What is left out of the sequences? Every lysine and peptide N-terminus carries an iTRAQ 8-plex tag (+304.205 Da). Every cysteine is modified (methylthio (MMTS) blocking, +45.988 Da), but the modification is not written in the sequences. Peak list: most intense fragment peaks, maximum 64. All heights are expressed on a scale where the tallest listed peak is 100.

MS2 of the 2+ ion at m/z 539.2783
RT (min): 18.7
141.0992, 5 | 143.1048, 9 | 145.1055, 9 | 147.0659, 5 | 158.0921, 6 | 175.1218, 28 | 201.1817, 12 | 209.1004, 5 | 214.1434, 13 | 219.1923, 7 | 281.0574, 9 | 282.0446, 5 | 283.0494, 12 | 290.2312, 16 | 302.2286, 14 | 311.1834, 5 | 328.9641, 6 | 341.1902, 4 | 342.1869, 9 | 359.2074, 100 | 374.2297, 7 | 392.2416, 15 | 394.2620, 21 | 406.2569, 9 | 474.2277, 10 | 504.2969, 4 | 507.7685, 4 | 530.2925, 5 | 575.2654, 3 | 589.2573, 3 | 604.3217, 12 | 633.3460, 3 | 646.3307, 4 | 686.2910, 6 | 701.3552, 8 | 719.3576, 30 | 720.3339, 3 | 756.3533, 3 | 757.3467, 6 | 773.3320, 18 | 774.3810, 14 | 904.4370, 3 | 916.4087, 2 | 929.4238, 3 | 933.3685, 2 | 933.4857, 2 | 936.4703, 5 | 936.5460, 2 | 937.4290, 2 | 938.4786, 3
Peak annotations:
359.2074: y3
719.3576: b4
175.1218: y1
392.2416: b1
604.3217: b3
474.2277: y4
158.0921: y1-NH3
341.1902: y3-H2O
589.2573: y5
Likeliest peptide: SPDDPSR
Match confidence: high, 98%
Molecular formula: C37[13C]7H72N13[15N]O17 | Calculated mass: 1076.5405 Da | Precursor mass error: +1.4 ppm | Explained intensity: 42% | Protein: Alpha-enolase (ENO1, P06733) | Protein positions: 263-269

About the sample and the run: The sample under study is from Homo sapiens. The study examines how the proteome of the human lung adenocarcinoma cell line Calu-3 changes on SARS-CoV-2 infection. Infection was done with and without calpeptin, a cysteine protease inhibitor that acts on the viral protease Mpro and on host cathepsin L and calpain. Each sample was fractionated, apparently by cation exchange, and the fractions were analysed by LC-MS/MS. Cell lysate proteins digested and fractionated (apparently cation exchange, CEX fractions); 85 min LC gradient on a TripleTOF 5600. Sample details: strain: Calu-3; material: cells. The proteins were cleaved with trypsin. Instrument | TripleTOF 5600.